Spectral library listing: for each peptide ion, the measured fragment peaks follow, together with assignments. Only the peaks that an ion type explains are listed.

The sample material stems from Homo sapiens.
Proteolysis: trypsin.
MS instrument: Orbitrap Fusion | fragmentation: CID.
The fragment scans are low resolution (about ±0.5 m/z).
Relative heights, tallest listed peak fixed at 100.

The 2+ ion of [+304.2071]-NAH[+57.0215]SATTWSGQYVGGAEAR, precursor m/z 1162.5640
m/z 419.31 rel 15 annotation b1
m/z 462.29 rel 17 annotation a2
m/z 490.30 rel 16 annotation b2
m/z 560.28 rel 22 annotation y6
m/z 656.38 rel 21 annotation a3
m/z 659.45 rel 18 annotation y7
m/z 684.40 rel 34 annotation b3
m/z 771.35 rel 48 annotation b4
m/z 772.28 rel 21 annotation b4 isotope
m/z 822.40 rel 18 annotation y8
m/z 824.54 rel 17 annotation b5-18
m/z 842.48 rel 24 annotation b5
m/z 953.79 rel 14 annotation y18^2
m/z 1007.47 rel 46 annotation y10
m/z 1008.55 rel 23 annotation y10 isotope
m/z 1044.58 rel 20 annotation b7
m/z 1076.47 rel 15 annotation y11-18
m/z 1094.54 rel 39 annotation y11
m/z 1153.86 rel 100 annotation prec-18^2
m/z 1154.52 rel 67 annotation prec-17^2
m/z 1230.49 rel 15 annotation b8
m/z 1280.60 rel 63 annotation y12
m/z 1317.57 rel 26 annotation b9
m/z 1381.71 rel 33 annotation y13
m/z 1382.72 rel 31 annotation y13 isotope
m/z 1482.76 rel 36 annotation y14
m/z 1553.80 rel 57 annotation y15
m/z 1554.81 rel 42 annotation y15 isotope
m/z 1640.75 rel 45 annotation y16
m/z 1764.80 rel 16 annotation b13
m/z 1834.79 rel 27 annotation y17
m/z 1835.83 rel 29 annotation y17 isotope
m/z 1905.85 rel 21 annotation y18
m/z 1906.78 rel 20 annotation y18 isotope
Confidence in the match: 90%

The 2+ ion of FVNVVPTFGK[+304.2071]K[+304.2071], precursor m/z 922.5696
m/z 361.19 rel 6 annotation b3
m/z 432.29 rel 5 annotation a4
m/z 451.34 rel 3 annotation y1
m/z 460.25 rel 12 annotation b4
m/z 461.21 rel 2 annotation b4 isotope
m/z 531.38 rel 3 annotation a5
m/z 542.36 rel 4 annotation b5-17
m/z 559.37 rel 6 annotation b5
m/z 560.22 rel 2 annotation b5 isotope
m/z 643.58 rel 49 annotation y6^2
m/z 693.02 rel 11 annotation y7^2
m/z 742.61 rel 3 annotation y8^2
m/z 799.68 rel 10 annotation y9^2
m/z 886.63 rel 3 annotation b8-18
m/z 887.52 rel 3 annotation b8-17
m/z 904.68 rel 8 annotation b8
m/z 905.56 rel 2 annotation b8 isotope
m/z 913.80 rel 5 annotation prec-18^2
m/z 940.72 rel 8 annotation y3
m/z 941.63 rel 2 annotation y3 isotope
m/z 1087.82 rel 3 annotation y4
m/z 1188.92 rel 3 annotation y5
m/z 1267.90 rel 2 annotation y6-18
m/z 1285.94 rel 100 annotation y6
m/z 1286.98 rel 25 annotation y6 isotope
m/z 1384.99 rel 9 annotation y7
m/z 1385.95 rel 2 annotation y7 isotope
m/z 1393.86 rel 3 annotation b10
Confidence in the match: 99%